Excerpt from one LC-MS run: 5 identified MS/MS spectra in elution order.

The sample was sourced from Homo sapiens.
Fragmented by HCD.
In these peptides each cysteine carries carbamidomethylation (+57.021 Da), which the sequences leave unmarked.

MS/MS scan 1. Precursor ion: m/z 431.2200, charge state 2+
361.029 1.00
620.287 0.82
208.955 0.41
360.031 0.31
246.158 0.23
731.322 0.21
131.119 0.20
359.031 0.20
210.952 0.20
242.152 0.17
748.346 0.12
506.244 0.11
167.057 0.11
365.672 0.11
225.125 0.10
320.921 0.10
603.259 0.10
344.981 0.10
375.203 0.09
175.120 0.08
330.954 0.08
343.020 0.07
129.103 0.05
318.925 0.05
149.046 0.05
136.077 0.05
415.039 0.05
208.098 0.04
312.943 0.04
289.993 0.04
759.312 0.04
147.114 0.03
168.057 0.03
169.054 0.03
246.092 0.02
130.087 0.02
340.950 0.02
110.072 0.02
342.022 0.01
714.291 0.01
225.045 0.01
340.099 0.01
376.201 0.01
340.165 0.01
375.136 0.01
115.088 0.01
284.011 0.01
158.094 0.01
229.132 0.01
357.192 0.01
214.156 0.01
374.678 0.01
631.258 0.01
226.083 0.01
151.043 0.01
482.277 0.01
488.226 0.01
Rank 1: LQNMEAR (0.99)
From protein: Stress-induced-phosphoprotein 1 (STIP1, P31948)
Marked peaks: 620.287 [y5], 246.158 [y2], 731.322 [y6-NH3], 242.152 [b2], 748.346 [y6], 506.244 [y4], 365.672 [y6-H2O(2+)], 225.125 [b2-NH3], 603.259 [y5-NH3], 375.203 [y3], 175.120 [y1], 375.136 [internal NME], 158.094 [y1-NH3], 229.132 [y2-NH3], 357.192 [y3-H2O], 214.156 [a2], 374.678 [y6(2+)]

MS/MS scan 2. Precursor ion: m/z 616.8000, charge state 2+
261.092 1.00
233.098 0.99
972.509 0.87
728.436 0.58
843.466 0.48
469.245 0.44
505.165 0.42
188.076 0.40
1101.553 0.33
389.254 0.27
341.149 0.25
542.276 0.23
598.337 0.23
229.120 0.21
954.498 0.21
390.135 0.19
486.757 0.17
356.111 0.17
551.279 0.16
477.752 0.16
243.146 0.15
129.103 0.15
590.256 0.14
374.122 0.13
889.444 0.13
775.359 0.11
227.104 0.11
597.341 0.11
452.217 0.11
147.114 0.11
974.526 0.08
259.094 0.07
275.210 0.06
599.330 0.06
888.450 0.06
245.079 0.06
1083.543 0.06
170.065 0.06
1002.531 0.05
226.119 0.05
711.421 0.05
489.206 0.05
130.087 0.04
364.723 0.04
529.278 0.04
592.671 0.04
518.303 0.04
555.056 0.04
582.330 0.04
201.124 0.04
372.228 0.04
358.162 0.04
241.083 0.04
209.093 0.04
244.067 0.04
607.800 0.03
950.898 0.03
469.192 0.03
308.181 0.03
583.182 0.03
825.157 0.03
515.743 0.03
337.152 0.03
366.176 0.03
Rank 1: MEEDLPENKK (0.99)
From protein: Stress-induced-phosphoprotein 1 (STIP1, P31948)
Marked peaks: 261.092 [b2], 233.098 [a2], 972.509 [y8], 728.436 [y6], 843.466 [y7], 469.245 [internal PENK], 505.165 [b4], 1101.553 [y9], 389.254 [y3], 341.149 [internal PEN], 542.276 [y9-H2O(2+)], 229.120 [internal DL], 954.498 [y8-H2O], 390.135 [b3], 486.757 [y8(2+)], 356.111 [internal EED-H2O], 551.279 [y9(2+)], 477.752 [y8-H2O(2+)], 243.146 [internal NK], 129.103 [y1-H2O], 374.122 [internal EED], 227.104 [internal PE], 597.341 [y5-H2O], 147.114 [y1], 259.094 [internal EE], 275.210 [y2], 245.079 [internal ED], 1083.543 [y9-H2O], 130.087 [y1-NH3], 364.723 [y6(2+)], 518.303 [y4], 201.124 [internal DL-CO], 372.228 [y3-NH3], 358.162 [internal EDL], 241.083 [internal EE-H2O], 209.093 [internal PE-H2O], 607.800 [p-H2O(2+)], 308.181 [y5(2+)]

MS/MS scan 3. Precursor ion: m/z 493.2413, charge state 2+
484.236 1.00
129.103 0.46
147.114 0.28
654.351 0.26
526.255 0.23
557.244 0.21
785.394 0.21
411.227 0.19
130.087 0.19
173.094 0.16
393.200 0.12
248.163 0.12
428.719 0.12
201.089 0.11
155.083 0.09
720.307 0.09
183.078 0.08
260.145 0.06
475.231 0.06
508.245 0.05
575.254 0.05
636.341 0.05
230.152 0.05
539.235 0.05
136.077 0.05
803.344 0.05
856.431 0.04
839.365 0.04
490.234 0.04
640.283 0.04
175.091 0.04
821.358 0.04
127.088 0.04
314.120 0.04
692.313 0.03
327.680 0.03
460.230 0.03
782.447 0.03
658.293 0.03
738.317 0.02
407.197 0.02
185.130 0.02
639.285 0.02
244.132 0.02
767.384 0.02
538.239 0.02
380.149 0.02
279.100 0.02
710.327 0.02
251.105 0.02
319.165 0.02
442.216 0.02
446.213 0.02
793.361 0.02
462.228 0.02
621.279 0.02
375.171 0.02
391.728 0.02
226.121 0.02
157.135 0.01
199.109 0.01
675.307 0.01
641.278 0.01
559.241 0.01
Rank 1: EAMKDYTK (0.99)
From protein: Stress-induced-phosphoprotein 1 (STIP1, P31948)
Marked peaks: 484.236 [p-H2O(2+)], 129.103 [y1-H2O], 147.114 [y1], 654.351 [y5], 526.255 [y4], 557.244 [b5-H2O], 785.394 [y6], 411.227 [y3], 130.087 [y1-NH3], 173.094 [a2], 393.200 [y6(2+)], 248.163 [y2], 428.719 [y7(2+)], 201.089 [b2], 720.307 [b6-H2O], 183.078 [b2-H2O], 260.145 [internal MK], 508.245 [y4-H2O], 575.254 [b5], 636.341 [y5-H2O], 230.152 [y2-H2O], 136.077 [imm. Y], 856.431 [y7], 839.365 [b7], 821.358 [b7-H2O], 314.120 [b3-H2O], 327.680 [y5(2+)], 460.230 [b4], 738.317 [b6], 407.197 [internal KDY], 244.132 [internal KD], 767.384 [y6-H2O], 538.239 [internal MKDY], 380.149 [internal DYT], 279.100 [internal DY], 710.327 [a6], 251.105 [internal DY-CO], 319.165 [y5-NH3(2+)], 442.216 [b4-H2O], 446.213 [internal AMKD], 375.171 [internal MKD]

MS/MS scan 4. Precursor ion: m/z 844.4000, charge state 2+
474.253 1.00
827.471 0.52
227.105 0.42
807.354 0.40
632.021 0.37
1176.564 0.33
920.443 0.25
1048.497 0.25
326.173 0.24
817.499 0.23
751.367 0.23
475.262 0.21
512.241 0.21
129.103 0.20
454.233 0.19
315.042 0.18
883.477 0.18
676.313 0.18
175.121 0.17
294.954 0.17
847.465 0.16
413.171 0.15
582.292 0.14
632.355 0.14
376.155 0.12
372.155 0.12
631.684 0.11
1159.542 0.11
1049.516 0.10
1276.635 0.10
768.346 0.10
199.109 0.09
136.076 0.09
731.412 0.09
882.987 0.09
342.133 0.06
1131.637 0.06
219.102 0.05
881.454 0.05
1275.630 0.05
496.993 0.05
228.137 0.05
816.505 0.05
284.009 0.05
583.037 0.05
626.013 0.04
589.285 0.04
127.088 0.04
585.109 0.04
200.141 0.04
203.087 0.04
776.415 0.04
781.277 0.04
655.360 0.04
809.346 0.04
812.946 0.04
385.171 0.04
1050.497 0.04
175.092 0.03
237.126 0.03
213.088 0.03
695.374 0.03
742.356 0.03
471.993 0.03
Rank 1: ADPEVQQIMSDPAMR (0.99)
From protein: Stress-induced-phosphoprotein 1 (STIP1, P31948)
Marked peaks: 474.253 [y4], 227.105 [internal PE], 807.354 [y7], 1176.564 [y10], 920.443 [y8], 1048.497 [y9], 326.173 [internal PEV], 751.367 [y13(2+)], 512.241 [b5], 454.233 [internal PEVQ], 676.313 [y6], 175.121 [y1], 413.171 [b4], 582.292 [internal PEVQQ], 1159.542 [y10-NH3], 199.109 [internal PE-CO], 342.133 [internal DPE], 881.454 [b8], 1275.630 [y11], 228.137 [internal VQ], 589.285 [y5], 200.141 [internal VQ-CO], 203.087 [internal AM], 175.092 [internal AM-CO], 213.088 [internal DP], 695.374 [internal PEVQQI], 742.356 [y13-H2O(2+)]

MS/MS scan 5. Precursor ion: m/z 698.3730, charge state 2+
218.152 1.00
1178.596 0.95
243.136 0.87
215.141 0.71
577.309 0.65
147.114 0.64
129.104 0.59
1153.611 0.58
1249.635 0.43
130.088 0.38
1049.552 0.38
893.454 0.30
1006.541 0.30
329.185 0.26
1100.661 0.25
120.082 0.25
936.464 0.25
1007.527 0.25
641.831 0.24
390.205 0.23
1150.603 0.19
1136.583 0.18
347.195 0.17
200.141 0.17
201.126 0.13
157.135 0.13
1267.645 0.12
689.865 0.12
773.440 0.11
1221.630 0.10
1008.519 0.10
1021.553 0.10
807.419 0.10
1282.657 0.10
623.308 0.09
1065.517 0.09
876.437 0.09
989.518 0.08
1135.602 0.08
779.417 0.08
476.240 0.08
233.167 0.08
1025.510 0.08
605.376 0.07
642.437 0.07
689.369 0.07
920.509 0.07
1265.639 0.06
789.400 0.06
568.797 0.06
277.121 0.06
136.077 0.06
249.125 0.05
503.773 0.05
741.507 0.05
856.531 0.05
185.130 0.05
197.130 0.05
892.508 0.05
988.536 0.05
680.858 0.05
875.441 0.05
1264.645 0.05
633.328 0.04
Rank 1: LEFLNRFEEAK (0.99)
From protein: Stress-induced-phosphoprotein 1 (STIP1, P31948)
Marked peaks: 218.152 [y2], 1178.596 [b9], 243.136 [b2], 215.141 [a2], 577.309 [y9(2+)], 147.114 [y1], 129.104 [y1-H2O], 1153.611 [y9], 1249.635 [b10], 130.088 [y1-NH3], 1049.552 [b8], 893.454 [y7], 1006.541 [y8], 329.185 [y3-H2O], 120.082 [imm. F], 641.831 [y10(2+)], 390.205 [b3], 1150.603 [a9], 1136.583 [y9-NH3], 347.195 [y3], 200.141 [y2-H2O], 201.126 [y2-NH3], 689.865 [p-NH3(2+)], 773.440 [b6], 1021.553 [a8], 1282.657 [y10], 623.308 [y5], 876.437 [y7-NH3], 989.518 [y8-NH3], 1135.602 [y9-H2O], 779.417 [y6], 476.240 [y4], 689.369 [p-H2O(2+)], 920.509 [b7], 1265.639 [y10-NH3], 568.797 [y9-NH3(2+)], 277.121 [internal EF], 249.125 [internal EF-CO], 503.773 [y8(2+)], 892.508 [a7], 988.536 [y8-H2O], 875.441 [y7-H2O], 1264.645 [y10-H2O]